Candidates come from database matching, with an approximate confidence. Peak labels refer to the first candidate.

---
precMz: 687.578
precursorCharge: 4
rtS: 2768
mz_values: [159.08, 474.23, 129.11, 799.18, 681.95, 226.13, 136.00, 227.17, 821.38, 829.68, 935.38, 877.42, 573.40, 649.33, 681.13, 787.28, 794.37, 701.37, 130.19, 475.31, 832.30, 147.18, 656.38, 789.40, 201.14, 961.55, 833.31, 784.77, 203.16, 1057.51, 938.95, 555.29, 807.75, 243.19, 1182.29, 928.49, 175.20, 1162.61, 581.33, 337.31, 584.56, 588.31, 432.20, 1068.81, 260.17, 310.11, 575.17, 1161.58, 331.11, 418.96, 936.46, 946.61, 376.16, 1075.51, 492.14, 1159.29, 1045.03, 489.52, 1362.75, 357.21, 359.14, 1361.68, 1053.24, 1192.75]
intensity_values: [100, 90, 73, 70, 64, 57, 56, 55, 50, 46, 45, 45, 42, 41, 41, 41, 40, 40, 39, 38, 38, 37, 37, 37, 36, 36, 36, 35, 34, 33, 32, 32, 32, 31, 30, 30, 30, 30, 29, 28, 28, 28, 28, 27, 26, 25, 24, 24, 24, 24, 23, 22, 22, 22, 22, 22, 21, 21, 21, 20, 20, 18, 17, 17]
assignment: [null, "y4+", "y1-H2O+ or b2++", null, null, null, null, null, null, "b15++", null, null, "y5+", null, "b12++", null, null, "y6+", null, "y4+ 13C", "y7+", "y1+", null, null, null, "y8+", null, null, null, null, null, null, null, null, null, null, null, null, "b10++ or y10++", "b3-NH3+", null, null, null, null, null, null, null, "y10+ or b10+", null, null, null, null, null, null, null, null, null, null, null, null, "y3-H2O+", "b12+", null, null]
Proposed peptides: {"KKPFMLDEDGAEPQAEEMQVPETK": 0.90}
Modifications: none
Explained intensity: 26%
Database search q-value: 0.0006
Protein: Eukaryotic translation initiation factor 2 subunit 2 (eif2s2.L, Q6Q4H9)
Position in protein: 20-43
Taxon: Xenopus laevis

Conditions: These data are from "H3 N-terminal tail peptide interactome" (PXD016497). This one is from Xenopus laevis. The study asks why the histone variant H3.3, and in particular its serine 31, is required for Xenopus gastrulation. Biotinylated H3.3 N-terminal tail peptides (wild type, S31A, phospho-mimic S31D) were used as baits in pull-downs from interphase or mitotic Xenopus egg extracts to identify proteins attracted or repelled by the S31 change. Sample conditions: material: egg extract; extract: biotinylated H3.3 N-terminal tail peptide pull-down, streptavidin beads. The digest was prepared with trypsin. Data were collected with HCD fragmentation on Orbitrap Fusion. MS2 resolution: low (0.5 m/z tolerance).